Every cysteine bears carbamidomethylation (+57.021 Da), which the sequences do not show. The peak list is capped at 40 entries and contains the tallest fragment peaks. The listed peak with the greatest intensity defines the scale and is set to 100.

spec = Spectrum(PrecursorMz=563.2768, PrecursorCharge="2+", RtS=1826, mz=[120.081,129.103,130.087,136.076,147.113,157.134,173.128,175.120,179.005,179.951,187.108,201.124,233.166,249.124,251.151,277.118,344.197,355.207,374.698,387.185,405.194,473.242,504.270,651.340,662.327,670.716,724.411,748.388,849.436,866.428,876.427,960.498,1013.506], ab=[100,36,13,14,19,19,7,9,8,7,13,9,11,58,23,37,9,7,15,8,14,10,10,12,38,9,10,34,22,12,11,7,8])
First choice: FETPFVEEK
How sure: very high, 99%
Other candidates: none
Calculated mass: 1124.5390 Da
Precursor mass error: +0.0 ppm
Cleavages seen: 6 of 8
Ions assigned: 120.081: immonium F; 129.103: y(1)-H2O; 130.087: y(1)-NH3; 147.113: y(1); 249.124: a(2); 277.118: b(2); 344.197: int. PFV; 374.698: y(6)++; 387.185: y(3)-H2O; 405.194: y(3); 473.242: int. PFVE; 504.270: y(4); 651.340: y(5); 748.388: y(6); 849.436: y(7)

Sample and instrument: Recorded for this sample: organism: Plasmodium falciparum. Proteolysis was carried out with trypsin. The technique used to fragment the peptides was HCD.